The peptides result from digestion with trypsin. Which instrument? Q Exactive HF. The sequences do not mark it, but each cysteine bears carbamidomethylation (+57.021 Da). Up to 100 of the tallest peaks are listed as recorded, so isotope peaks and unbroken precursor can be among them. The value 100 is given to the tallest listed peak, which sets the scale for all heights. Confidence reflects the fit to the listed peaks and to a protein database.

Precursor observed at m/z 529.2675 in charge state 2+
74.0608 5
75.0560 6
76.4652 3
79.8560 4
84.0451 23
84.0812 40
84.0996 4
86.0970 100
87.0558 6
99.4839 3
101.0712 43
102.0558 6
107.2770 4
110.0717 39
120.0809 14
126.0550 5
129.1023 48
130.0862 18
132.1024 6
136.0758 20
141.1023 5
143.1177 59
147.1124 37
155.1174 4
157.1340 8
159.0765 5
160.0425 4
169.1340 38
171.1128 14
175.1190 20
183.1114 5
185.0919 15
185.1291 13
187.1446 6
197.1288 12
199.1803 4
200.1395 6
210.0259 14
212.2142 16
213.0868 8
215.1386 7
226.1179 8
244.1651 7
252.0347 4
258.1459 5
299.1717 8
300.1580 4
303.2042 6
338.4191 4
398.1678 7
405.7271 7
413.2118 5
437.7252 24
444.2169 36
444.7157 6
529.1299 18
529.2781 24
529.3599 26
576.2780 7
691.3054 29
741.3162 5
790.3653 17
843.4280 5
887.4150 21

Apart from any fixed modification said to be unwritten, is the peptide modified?
No, nothing to report.

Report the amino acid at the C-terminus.
K (lysine).

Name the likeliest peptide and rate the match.
GIPVDYHEK (0.99)

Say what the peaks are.
84.0451 E-H2O immonium, 84.0812 K-NH3 immonium, 86.0970 L/I immonium, 102.0558 E immonium, 110.0717 H immonium, 129.1023 y1-H2O, 130.0862 y1-NH3, 136.0758 Y immonium, 143.1177 a2, 147.1124 y1, 169.1340 PV-CO internal, 171.1128 b2, 197.1288 PV internal, 258.1459 y2-H2O, 413.2118 y3, 444.2169 y7++, 444.7157 y7++ 13C, 576.2780 y4, 691.3054 y5, 741.3162 PVDYHE internal, 790.3653 y6, 887.4150 y7

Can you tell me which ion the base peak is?
The annotation at m/z 86.0970 is L/I immonium, which stands for the immonium ion of leucine or isoleucine.

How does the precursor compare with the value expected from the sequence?
theoretical_mz=529.2693; error=-3.4 ppm.